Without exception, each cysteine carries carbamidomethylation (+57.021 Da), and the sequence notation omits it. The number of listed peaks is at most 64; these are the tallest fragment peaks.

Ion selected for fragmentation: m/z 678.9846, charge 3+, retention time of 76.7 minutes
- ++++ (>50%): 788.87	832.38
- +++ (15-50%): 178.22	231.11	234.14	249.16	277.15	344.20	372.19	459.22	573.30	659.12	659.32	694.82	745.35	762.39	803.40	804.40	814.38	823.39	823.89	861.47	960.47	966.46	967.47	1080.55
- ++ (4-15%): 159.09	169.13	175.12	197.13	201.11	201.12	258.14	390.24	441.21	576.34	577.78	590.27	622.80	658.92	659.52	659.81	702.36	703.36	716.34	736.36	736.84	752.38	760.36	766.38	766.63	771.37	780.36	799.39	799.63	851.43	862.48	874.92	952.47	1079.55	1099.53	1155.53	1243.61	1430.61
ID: (-17.03)-QFISSTAYNREGSTFESK
Confidence in the match: strong, 90%
PTMs: cyclisation to pyroglutamate on the N-terminus; Chemical formula: C89H131N23O32; Calculated mass: 2033.9330 Da; Mass error: -0.5 ppm; Backbone bonds with an ion: 7 of 17; Neutral mass: 2033.932 Da; Residues the ladder does not order: Q1-I3, N9-E16, S17-K18
Peak labels:
231.11: a(2)
234.14: y(2)
344.20: a(3)
372.19: b(3)
441.21: b(4)-H2O
459.22: b(4)
577.78: y(10)^2
659.32: y(11)^2
694.82: y(12)^2
736.36: y(13)-H2O^2
736.84: y(13)-NH3^2
745.35: y(13)^2
780.36: y(14)-NH3^2
788.87: y(14)^2
823.39: y(15)-H2O^2
823.89: y(15)-H2O^2 M+1
832.38: y(15)^2

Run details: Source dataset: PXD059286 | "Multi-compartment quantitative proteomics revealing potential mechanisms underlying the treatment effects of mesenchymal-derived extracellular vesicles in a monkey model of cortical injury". The sample material stems from Macaca mulatta. Sample details: material: depleted plasma; health: cortical injury of primary motor cortex; time: 14 days after injury (before second infusion). Enzymatic digestion was performed using trypsin. Fragmentation by HCD; spectra measured on Orbitrap Fusion Lumos.